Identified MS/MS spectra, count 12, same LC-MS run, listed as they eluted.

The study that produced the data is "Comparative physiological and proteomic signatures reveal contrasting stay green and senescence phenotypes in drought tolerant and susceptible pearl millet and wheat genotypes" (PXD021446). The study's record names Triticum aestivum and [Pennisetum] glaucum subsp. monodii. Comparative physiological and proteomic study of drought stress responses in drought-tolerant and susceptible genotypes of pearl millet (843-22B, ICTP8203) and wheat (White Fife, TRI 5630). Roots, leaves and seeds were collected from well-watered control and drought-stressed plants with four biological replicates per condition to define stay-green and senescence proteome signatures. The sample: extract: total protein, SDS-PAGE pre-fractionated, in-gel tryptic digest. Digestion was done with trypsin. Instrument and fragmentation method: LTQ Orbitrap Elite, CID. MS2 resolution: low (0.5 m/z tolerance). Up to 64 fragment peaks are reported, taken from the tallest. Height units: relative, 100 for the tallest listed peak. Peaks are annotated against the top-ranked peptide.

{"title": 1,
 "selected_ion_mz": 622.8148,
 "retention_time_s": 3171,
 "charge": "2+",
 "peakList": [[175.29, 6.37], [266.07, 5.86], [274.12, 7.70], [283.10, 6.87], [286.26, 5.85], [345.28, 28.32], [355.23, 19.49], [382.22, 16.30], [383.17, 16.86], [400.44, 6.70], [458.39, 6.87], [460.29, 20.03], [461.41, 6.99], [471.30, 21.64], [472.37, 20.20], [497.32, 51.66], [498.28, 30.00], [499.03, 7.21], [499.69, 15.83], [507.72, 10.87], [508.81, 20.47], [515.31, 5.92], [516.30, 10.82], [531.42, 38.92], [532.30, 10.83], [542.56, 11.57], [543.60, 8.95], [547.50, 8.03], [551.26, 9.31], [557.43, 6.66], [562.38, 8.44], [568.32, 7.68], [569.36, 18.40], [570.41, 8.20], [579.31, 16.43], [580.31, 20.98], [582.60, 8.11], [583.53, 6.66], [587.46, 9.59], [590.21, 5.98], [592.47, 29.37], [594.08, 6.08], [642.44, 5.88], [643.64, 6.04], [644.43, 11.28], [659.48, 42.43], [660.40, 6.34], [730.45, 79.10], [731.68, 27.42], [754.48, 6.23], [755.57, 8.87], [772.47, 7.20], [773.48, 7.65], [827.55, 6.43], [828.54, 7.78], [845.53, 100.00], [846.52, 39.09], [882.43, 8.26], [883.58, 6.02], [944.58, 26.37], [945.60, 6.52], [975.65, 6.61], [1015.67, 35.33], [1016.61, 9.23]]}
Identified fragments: 175.29 y1, 283.10 b3-H2O, 345.28 y3, 382.22 b4-H2O, 400.44 b4, 460.29 y4, 461.41 y4 isotope, 497.32 b5-H2O, 515.31 b5, 531.42 y5, 532.30 y5 isotope, 568.32 b6-H2O, 569.36 b6-NH3, 570.41 b6-NH3 isotope, 642.44 y6-NH3, 659.48 y6, 660.40 y6 isotope, 730.45 y7, 827.55 y8-H2O, 828.54 y8-NH3, 845.53 y8, 846.52 y8 isotope, 882.43 b9-H2O, 944.58 y9, 945.60 y9 isotope, 1015.67 y10, 1016.61 y10 isotope
Assignment: QTAVDAQADAVR
ID confidence: 99%
Error: -0.5 ppm
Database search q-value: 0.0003
From protein: glycine--tRNA ligase (LOC123170395, A0A3B6TJ13)
Location: 70-81
Neutral mass: 1243.615 Da
Residues whose order the peaks leave open: Q1-T2, A10-V11

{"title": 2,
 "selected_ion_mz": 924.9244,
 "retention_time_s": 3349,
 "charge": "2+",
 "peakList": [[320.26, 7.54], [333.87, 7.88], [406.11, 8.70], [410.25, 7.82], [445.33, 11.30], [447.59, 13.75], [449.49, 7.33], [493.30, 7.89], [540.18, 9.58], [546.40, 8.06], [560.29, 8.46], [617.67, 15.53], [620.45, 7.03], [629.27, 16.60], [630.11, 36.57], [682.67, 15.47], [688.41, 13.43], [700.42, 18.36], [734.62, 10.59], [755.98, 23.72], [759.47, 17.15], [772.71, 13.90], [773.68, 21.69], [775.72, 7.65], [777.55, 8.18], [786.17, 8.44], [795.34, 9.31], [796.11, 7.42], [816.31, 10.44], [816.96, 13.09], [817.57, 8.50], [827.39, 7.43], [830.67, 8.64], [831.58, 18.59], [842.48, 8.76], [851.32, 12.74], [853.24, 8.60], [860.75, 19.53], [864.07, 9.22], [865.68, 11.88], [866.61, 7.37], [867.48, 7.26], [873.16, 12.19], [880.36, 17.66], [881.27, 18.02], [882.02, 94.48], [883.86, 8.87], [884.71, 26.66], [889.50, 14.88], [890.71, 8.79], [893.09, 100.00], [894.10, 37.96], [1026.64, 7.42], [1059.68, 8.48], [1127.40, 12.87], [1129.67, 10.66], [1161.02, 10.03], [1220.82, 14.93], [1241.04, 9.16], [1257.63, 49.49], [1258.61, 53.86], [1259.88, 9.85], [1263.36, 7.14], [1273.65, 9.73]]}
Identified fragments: 406.11 b3, 546.40 y5, 620.45 y14-H2O++, 688.41 y7, 759.47 y8, 830.67 y9 or y18++, 1059.68 y12, 1257.63 y14
Assignment: (+42.01)-M(+15.99)DTGEPTGTAAAAAGGEKR
ID confidence: 99%
Error: +1.2 ppm
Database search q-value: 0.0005
Neutral mass: 1847.834 Da
Residues whose order the peaks leave open: M1-T3, G4-E5, P6-T7, G8-A11, G15-R19

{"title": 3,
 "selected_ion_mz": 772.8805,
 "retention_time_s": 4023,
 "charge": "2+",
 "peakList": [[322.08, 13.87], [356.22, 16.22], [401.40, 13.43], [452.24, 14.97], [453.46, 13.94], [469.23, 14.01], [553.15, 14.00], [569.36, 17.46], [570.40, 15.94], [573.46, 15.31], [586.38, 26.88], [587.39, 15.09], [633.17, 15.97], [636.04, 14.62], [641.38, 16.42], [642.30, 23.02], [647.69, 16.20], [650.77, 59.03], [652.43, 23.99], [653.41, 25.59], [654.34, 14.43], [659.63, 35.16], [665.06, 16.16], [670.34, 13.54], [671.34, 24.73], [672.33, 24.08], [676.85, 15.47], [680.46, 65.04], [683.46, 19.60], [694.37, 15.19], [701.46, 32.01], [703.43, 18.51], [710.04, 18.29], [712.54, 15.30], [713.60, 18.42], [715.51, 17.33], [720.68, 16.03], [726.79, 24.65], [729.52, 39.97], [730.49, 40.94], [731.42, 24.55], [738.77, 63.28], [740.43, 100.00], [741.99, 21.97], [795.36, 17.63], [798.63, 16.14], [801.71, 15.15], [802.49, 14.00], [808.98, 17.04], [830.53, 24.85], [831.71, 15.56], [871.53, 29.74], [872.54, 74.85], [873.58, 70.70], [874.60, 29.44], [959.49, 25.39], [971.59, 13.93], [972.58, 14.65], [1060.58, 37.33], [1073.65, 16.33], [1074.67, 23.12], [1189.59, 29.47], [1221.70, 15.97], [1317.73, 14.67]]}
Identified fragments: 356.22 b3, 401.40 y3, 569.36 b5-NH3 or y5-NH3, 586.38 b5 or y5, 659.63 y11++, 683.46 y6-H2O, 701.46 y6, 715.51 b6, 830.53 y7, 831.71 y7 isotope, 959.49 y8 or b8, 1060.58 y9, 1189.59 y10, 1317.73 y11
Assignment: NLQETEEDNAIIR
ID confidence: 99%
Error: -0.9 ppm
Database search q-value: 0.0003
From protein: Uncharacterized protein (CFC21_081642, A0A9R1L456)
Location: 248-260
Neutral mass: 1543.746 Da
Residues whose order the peaks leave open: N1-L2, T5-E6, D8-A10, I11-R13

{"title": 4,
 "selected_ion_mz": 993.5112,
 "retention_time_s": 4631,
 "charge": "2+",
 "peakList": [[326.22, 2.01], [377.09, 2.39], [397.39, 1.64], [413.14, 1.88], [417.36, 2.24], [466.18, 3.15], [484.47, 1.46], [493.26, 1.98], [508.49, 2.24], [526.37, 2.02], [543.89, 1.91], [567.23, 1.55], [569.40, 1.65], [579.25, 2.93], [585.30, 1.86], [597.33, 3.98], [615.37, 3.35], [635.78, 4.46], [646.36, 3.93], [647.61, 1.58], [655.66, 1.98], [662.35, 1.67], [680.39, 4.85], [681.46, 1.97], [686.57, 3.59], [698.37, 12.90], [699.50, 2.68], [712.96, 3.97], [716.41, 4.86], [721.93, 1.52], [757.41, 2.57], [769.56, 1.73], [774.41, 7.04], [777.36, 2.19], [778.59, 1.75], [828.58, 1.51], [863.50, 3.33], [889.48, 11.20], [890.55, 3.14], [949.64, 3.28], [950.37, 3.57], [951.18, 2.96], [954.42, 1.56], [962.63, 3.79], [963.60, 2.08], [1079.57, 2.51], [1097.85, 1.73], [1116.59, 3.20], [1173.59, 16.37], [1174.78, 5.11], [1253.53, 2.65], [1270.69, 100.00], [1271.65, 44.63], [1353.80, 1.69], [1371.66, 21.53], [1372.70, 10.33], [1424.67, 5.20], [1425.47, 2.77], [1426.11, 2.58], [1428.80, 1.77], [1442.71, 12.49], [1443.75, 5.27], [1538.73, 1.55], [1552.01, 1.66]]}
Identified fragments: 326.22 b3-H2O, 417.36 y3, 526.37 b5-H2O, 597.33 b6-H2O, 615.37 b6, 635.78 y11++, 646.36 y5, 686.57 y12++, 698.37 b7-H2O, 699.50 b7-H2O isotope, 716.41 b7, 757.41 y6-NH3, 774.41 y6, 863.50 y16-H2O++, 889.48 y7, 890.55 y7 isotope, 1079.57 b11-H2O, 1116.59 y9, 1173.59 y10, 1174.78 y10 isotope, 1253.53 y11-NH3, 1270.69 y11, 1271.65 y11 isotope, 1371.66 y12, 1372.70 y12 isotope, 1442.71 y13, 1443.75 y13 isotope
Assignment: ELTSLATPGQVDQTQLER
ID confidence: 99%
Error: +0.7 ppm
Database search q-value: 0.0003
From protein: Mitochondrial-processing peptidase subunit alpha (LOC123060373, A0A3B6EBM8)
Location: 401-418
Neutral mass: 1985.008 Da
Residues whose order the peaks leave open: E1-L5, Q10-V11, T14-Q15, L16-R18

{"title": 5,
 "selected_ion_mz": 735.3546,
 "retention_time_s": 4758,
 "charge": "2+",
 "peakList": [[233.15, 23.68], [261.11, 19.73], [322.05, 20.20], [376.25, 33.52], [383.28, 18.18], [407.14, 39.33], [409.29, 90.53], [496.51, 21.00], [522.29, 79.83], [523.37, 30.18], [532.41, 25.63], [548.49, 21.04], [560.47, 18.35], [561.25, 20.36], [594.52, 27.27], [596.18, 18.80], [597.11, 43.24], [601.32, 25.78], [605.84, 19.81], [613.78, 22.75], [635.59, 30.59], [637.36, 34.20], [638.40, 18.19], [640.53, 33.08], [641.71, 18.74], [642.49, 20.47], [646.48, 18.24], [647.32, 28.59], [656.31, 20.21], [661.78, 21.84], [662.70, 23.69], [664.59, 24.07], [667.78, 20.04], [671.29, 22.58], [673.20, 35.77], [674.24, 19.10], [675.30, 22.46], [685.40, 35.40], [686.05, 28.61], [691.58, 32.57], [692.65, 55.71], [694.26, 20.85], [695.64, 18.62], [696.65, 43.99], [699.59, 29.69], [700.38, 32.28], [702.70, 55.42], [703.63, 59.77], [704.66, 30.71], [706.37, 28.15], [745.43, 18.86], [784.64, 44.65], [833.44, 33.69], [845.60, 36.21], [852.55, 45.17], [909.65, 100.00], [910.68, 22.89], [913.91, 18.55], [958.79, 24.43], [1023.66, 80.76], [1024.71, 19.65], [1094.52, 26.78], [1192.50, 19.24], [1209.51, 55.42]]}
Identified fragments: 233.15 a2, 261.11 b2, 322.05 y2, 376.25 b3, 409.29 y3, 522.29 y4, 523.37 y4 isotope, 561.25 b5, 601.32 b6-NH3, 637.36 y5, 638.40 y5 isotope, 661.78 y12++, 706.37 y6-H2O, 833.44 b8, 852.55 y7, 909.65 y8, 910.68 y8 isotope, 1023.66 y9, 1024.71 y9 isotope, 1094.52 y10, 1192.50 y11-NH3, 1209.51 y11
Assignment: FLDANGQSDISFR
ID confidence: 99%
Error: -0.0 ppm
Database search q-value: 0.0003
Neutral mass: 1468.695 Da
Residues whose order the peaks leave open: Q7-S8, F12-R13

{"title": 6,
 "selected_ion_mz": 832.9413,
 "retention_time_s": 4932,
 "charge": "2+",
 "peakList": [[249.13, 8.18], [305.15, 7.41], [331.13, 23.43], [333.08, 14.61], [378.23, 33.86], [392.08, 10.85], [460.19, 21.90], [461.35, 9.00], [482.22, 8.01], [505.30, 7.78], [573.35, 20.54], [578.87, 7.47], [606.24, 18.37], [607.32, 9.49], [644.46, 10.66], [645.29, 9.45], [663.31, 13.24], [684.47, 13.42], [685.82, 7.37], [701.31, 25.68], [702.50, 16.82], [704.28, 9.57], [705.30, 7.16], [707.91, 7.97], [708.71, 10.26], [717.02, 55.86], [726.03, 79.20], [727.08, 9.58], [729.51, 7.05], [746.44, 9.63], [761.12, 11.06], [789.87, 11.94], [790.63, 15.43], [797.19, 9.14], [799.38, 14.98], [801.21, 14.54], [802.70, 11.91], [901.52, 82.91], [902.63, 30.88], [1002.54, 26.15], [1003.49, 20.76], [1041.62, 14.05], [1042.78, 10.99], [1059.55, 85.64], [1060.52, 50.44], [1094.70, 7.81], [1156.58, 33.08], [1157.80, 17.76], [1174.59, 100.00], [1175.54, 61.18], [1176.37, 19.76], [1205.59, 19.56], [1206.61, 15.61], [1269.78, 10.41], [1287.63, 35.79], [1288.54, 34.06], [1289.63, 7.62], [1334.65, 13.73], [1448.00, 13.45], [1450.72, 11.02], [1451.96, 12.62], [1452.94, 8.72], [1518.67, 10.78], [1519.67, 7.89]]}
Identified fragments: 331.13 y3, 378.23 b3, 460.19 y4, 461.35 y4 isotope, 573.35 y5, 578.87 y11-H2O++, 606.24 b5, 607.32 b5 isotope, 644.46 y12++, 663.31 b6, 684.47 y6-NH3, 701.31 y6, 717.02 y13-H2O++, 726.03 y13++, 746.44 b7-H2O, 901.52 y8, 902.63 y8 isotope, 1002.54 y9, 1003.49 y9 isotope, 1041.62 y10-H2O, 1042.78 y10-H2O isotope, 1059.55 y10, 1060.52 y10 isotope, 1174.59 y11, 1175.54 y11 isotope, 1205.59 b11, 1206.61 b11 isotope, 1287.63 y12, 1288.54 y12 isotope, 1334.65 b12, 1450.72 y13, 1518.67 b14, 1519.67 b14 isotope
Assignment: TLYIDGTAEQIEIAK
ID confidence: 99%
Error: +0.7 ppm
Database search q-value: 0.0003
Neutral mass: 1663.868 Da
Residues whose order the peaks leave open: T1-L2, A8-E9, I13-A14

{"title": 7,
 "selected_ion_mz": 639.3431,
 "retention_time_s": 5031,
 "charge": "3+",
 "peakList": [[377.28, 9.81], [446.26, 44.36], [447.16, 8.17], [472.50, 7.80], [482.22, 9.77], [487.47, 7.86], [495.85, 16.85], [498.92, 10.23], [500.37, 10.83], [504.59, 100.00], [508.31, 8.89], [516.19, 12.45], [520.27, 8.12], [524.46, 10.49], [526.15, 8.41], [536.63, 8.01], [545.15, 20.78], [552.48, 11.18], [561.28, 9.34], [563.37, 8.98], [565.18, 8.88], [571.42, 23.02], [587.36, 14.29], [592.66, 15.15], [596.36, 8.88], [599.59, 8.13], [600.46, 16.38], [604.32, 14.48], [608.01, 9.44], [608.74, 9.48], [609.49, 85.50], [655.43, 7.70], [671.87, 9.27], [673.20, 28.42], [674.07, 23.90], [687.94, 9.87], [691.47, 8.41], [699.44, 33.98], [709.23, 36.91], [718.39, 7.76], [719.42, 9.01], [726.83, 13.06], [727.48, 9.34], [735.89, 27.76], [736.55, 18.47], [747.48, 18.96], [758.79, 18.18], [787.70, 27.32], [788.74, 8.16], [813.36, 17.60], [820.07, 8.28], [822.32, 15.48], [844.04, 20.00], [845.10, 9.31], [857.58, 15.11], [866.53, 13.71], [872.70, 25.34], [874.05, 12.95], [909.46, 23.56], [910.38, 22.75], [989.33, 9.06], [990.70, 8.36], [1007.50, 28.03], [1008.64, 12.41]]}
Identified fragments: 446.26 y4, 447.16 y4 isotope, 482.22 b5-H2O, 500.37 b5, 504.59 y9++, 545.15 y5, 571.42 b6, 609.49 y11++, 699.44 b8, 709.23 y14++, 735.89 b15++, 747.48 y7, 866.53 y17++, 909.46 b10, 1007.50 y9, 1008.64 y9 isotope
Assignment: ALSEVAGAPLPYDSVTAVR
ID confidence: 99%
Error: +1.2 ppm
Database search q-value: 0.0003
From protein: NADH dehydrogenase [ubiquinone] iron-sulfur protein 1, mitochondrial (LOC123090867, A0A3B6IMV7)
Location: 655-673
Neutral mass: 1915.007 Da
Residues whose order the peaks leave open: A1-L2, S3-V5, G7-A8, P9-L10, P11-Y12, D13-S14, T16-R19

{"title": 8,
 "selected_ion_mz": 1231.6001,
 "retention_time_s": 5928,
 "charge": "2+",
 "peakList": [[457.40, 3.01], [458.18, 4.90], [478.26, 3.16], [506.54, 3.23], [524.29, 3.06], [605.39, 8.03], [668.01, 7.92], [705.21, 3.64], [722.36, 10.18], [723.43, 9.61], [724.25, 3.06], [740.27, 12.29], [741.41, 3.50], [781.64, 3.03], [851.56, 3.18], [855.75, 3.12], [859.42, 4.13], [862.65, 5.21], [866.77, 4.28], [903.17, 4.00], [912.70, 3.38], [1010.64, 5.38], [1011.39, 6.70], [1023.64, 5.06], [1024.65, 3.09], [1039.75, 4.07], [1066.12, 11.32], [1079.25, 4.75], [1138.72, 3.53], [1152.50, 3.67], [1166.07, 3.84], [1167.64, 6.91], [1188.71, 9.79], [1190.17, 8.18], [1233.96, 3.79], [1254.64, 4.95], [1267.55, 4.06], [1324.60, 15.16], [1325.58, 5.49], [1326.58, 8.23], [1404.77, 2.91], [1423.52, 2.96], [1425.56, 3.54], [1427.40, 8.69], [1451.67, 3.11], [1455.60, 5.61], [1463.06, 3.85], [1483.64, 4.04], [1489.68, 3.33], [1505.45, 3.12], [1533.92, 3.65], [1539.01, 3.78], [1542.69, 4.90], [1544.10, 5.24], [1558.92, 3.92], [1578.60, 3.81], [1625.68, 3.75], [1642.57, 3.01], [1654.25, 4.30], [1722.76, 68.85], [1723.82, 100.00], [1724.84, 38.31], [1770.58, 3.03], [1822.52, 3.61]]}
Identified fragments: 722.36 b7-H2O, 740.27 b7, 741.41 b7 isotope, 1152.50 y9, 1267.55 y10, 1324.60 y11, 1325.58 y11 isotope, 1625.68 y14, 1722.76 y15
Assignment: EANQPTVPSTIGDELEINTFMR
ID confidence: 90%
Error: +2.5 ppm
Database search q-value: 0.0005
Neutral mass: 2461.186 Da
Residues whose order the peaks leave open: E1-V7, S9-I11, E14-R22

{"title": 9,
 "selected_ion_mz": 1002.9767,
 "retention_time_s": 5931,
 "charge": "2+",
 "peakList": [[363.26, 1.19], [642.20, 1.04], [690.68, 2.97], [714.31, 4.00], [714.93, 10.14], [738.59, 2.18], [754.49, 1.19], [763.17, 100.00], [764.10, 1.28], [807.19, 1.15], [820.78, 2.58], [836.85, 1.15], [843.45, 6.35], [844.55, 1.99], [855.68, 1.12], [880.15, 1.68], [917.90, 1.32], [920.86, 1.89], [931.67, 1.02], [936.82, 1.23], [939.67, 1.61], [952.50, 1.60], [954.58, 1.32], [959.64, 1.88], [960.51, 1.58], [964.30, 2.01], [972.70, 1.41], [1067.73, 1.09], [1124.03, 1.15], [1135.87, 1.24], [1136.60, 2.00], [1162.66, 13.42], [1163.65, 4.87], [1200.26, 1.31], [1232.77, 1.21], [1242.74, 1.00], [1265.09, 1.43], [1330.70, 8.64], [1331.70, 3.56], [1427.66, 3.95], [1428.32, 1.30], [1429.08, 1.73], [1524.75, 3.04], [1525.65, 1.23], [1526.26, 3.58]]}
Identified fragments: 690.68 y6, 714.31 y13++, 763.17 y14++, 820.78 y15++, 843.45 b8, 844.55 b8 isotope, 1162.66 y10, 1163.65 y10 isotope, 1330.70 y12, 1331.70 y12 isotope, 1427.66 y13, 1524.75 y14, 1525.65 y14 isotope
Assignment: DYSDPPPAPLFDAEELTK
ID confidence: 90%
Error: +1.2 ppm
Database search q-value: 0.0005
Neutral mass: 2003.939 Da
Residues whose order the peaks leave open: D1-S3, P7-A8, P9-D12, A13-K18

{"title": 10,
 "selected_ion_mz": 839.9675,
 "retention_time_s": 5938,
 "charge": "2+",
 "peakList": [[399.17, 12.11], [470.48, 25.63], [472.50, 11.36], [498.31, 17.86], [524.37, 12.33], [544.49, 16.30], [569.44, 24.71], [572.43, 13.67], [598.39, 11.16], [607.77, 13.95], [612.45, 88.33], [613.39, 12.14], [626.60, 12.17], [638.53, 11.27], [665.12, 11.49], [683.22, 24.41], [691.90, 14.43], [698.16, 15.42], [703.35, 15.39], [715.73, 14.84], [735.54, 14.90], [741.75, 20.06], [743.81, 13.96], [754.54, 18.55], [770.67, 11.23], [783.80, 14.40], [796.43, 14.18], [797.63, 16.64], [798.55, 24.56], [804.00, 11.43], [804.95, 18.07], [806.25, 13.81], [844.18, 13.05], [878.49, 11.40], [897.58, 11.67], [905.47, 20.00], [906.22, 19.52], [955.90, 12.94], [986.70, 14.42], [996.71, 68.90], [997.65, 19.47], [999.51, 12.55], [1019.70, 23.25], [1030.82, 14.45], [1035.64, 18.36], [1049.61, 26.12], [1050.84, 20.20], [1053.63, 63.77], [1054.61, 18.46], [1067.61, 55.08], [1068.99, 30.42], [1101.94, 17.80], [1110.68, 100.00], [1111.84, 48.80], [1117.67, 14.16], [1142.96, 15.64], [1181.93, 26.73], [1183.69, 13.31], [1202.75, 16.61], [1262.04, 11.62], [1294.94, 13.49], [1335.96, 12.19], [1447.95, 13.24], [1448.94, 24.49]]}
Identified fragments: 498.31 b5, 569.44 b6, 598.39 a7, 612.45 y6, 613.39 y6 isotope, 798.55 y7, 996.71 y9, 997.65 y9 isotope, 1035.64 y10-H2O, 1049.61 b11-H2O, 1053.63 y10, 1054.61 y10 isotope, 1067.61 b11, 1110.68 y11, 1111.84 y11 isotope, 1294.94 y13, 1447.95 b15
Assignment: DAVVLAGGPTWPVALGR
ID confidence: 99%
Error: +0.1 ppm
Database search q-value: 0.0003
Neutral mass: 1677.920 Da
Residues whose order the peaks leave open: D1-V4, P9-T10, P12-L15, G16-R17

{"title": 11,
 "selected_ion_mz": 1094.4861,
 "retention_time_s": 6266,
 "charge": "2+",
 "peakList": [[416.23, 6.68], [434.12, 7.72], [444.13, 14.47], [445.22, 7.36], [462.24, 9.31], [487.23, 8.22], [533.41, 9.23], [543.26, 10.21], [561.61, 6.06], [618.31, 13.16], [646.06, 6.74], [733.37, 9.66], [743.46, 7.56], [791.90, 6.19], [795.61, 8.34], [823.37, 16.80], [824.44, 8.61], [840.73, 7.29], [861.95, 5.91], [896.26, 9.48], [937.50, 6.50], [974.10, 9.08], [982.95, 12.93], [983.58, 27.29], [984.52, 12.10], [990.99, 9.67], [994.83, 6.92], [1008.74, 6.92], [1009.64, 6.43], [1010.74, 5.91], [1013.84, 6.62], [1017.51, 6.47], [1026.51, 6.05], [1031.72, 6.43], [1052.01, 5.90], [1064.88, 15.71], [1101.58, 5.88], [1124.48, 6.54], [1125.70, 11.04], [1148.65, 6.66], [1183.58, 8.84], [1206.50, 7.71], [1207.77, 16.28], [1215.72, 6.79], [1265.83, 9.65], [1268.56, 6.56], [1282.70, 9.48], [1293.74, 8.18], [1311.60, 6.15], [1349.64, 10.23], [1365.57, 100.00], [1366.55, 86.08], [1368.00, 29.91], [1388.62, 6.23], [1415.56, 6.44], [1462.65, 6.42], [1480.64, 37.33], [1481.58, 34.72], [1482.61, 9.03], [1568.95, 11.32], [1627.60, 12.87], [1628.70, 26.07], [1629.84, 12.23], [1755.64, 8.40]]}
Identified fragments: 434.12 a5, 444.13 b5-H2O, 462.24 b5, 487.23 y4-H2O, 543.26 b6-H2O, 618.31 y5, 733.37 y6, 823.37 b8, 824.44 b8 isotope, 937.50 y16++, 1124.48 y9, 1268.56 y11, 1365.57 y12, 1366.55 y12 isotope, 1462.65 y13-H2O, 1480.64 y13, 1481.58 y13 isotope, 1627.60 y14
Assignment: EAGGFVFDPSGDEFDLMAQR
ID confidence: 99%
Error: -0.1 ppm
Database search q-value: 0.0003
Neutral mass: 2186.958 Da
Residues whose order the peaks leave open: E1-G4, S10-G11, D12-F14, L16-R20

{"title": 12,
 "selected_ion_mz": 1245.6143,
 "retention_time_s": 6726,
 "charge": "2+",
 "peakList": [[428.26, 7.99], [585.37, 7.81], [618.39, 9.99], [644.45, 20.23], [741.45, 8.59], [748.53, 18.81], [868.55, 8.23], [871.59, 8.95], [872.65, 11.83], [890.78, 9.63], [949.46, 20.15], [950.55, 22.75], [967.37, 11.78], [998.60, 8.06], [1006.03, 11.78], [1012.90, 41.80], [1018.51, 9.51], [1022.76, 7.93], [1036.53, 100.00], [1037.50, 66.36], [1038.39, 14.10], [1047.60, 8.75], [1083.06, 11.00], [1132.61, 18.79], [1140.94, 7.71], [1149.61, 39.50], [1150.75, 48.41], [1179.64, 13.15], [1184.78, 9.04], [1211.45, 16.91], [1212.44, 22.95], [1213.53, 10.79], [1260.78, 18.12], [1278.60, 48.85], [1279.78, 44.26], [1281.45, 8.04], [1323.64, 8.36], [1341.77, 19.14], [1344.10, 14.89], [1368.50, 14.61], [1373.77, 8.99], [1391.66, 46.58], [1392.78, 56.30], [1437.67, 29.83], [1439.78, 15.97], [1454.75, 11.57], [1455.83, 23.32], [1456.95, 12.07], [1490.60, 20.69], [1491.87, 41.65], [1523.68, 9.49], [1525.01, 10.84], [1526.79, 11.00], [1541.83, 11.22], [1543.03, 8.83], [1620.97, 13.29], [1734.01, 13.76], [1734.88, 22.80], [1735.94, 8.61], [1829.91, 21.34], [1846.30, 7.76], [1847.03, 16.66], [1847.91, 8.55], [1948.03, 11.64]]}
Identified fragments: 618.39 y6, 644.45 b6, 871.59 b8, 949.46 y9, 1018.51 y10-H2O, 1036.53 y10, 1037.50 y10 isotope, 1149.61 y11, 1212.44 b11, 1213.53 b11 isotope, 1278.60 y12, 1279.78 y12 isotope, 1323.64 b12-H2O, 1341.77 b12, 1373.77 y13-H2O, 1391.66 y13, 1437.67 b13-NH3, 1454.75 b13, 1490.60 y14, 1523.68 b14-H2O, 1541.83 b14, 1543.03 b14 isotope, 1734.01 y16, 1829.91 y17-NH3, 1847.03 y17, 1847.91 y17 isotope
Assignment: NLDSDVLNEVIEISSDEAVETAK
ID confidence: 90%
Error: +4.8 ppm
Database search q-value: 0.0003
Neutral mass: 2489.214 Da
Residues whose order the peaks leave open: N1-V6, S15-E17, A18-K23